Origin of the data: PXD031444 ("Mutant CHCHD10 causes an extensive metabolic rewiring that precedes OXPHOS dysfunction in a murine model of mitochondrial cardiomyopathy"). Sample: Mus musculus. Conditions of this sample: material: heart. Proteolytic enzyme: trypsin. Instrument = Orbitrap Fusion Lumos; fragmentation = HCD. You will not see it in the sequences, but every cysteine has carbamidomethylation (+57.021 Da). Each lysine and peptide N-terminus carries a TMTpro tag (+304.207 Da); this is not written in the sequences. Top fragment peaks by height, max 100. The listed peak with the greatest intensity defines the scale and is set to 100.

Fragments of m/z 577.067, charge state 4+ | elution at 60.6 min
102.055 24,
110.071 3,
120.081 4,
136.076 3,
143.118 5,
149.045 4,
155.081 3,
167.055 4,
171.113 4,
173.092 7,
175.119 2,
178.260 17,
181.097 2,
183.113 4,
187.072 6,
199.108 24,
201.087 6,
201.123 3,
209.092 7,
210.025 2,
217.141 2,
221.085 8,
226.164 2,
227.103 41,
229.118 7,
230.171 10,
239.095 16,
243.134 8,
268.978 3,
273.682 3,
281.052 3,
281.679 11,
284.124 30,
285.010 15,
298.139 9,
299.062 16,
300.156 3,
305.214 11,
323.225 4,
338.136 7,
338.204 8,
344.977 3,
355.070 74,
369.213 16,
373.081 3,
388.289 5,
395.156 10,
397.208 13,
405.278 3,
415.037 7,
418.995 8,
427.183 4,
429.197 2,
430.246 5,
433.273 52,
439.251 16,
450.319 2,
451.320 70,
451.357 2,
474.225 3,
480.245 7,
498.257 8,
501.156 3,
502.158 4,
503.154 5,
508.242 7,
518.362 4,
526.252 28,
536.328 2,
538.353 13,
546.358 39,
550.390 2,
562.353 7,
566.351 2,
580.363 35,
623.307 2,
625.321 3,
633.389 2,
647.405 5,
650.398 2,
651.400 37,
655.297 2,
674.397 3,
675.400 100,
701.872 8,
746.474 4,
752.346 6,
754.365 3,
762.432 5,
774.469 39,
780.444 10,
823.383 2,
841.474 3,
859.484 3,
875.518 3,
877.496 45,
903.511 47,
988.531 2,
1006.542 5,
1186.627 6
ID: QLEVEPEGLEPEAEK
Confidence in the match: almost certain, 99%
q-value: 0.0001
From protein: Lon protease homolog, mitochondrial (Lonp1, Q8CGK3)
Neutral mass: 2304.239 Da
Labelled peaks:
102.055	E immonium
143.118	int(GL-CO)
171.113	int(GL)
173.092	int(EA-CO)
187.072	int(EG)
199.108	int(EP-CO)
201.087	int(EA)
201.123	int(EV-CO)
209.092	int(EP-H2O)
226.164	y1++
227.103	int(EP)
229.118	int(EV)
243.134	int(LE)
281.679	y2-H2O++
284.124	int(PEG)
298.139	int(PEA)
300.156	int(EGL)
305.214	tag ion
397.208	int(PEGL)
405.278	a1
427.183	int(EPEA)
429.197	int(EGLE)
430.246	y5-H2O++
433.273	b1
439.251	y5++
451.320	y1
518.362	a2
526.252	int(PEGLE)
546.358	b2
562.353	y2-H2O
580.363	y2
623.307	int(PEGLEP)
633.389	y3-H2O
647.405	a3
651.400	y3
675.400	b3
701.872	y10++
746.474	a4
762.432	y4-H2O
774.469	b4
780.444	y4
859.484	y5-H2O
875.518	a5
877.496	y5
903.511	b5
988.531	y6-H2O
1006.542	y6
1186.627	b8